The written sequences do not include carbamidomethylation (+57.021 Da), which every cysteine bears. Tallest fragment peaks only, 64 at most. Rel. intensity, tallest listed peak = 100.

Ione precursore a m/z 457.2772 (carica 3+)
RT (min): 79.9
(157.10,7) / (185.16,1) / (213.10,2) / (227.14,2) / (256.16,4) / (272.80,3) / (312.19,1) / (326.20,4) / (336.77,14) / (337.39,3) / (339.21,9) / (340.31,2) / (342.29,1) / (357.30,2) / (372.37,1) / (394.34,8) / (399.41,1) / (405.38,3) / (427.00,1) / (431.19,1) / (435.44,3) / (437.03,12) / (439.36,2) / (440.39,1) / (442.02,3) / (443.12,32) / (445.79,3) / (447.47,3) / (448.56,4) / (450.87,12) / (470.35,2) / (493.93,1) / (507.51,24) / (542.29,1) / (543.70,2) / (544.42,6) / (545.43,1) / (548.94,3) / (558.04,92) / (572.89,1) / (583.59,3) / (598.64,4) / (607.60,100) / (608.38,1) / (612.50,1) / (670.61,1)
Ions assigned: 447.47 y4, 544.42 y5, 272.80 y5(2+), 336.77 y6(2+), 394.34 y7(2+), 450.87 y8(2+), 507.51 y9(2+), 558.04 y10(2+), 607.60 y11(2+), 157.10 b1, 256.16 b2, 357.30 b3, 583.59 b5, 339.21 b3-H2O, 545.43 y5 iso1
Sequence: (carb)-IVTLLDKPSGRK [highly likely, 85%]
Modifications: carbamylation on the N-terminus | Error: +0.6 ppm | Matched intensity: 74% | Backbone bonds with an ion: 8 of 11 | Protein: Hypoxanthine-guanine phosphoribosyltransferase (hprT, P37472) | Residues: 125-136 | Organism: Bacillus subtilis | Neutral mass: 1368.810 Da | Order taken from the database: S9-K12

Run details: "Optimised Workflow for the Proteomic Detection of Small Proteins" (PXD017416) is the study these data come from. The sample was sourced from Bacillus subtilis subsp. subtilis str. 168. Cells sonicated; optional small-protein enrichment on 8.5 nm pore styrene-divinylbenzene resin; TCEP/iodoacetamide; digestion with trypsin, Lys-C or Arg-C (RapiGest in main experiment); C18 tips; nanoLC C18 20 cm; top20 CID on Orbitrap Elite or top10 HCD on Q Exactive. Sample conditions: strain: 168 trp+; material: cells; extract: Lys-C digest; method: LTQ Orbitrap Elite, CID. Cleavage enzyme: trypsin. Fragmentation type: CID. Expect fragment mass errors of up to 0.5 m/z.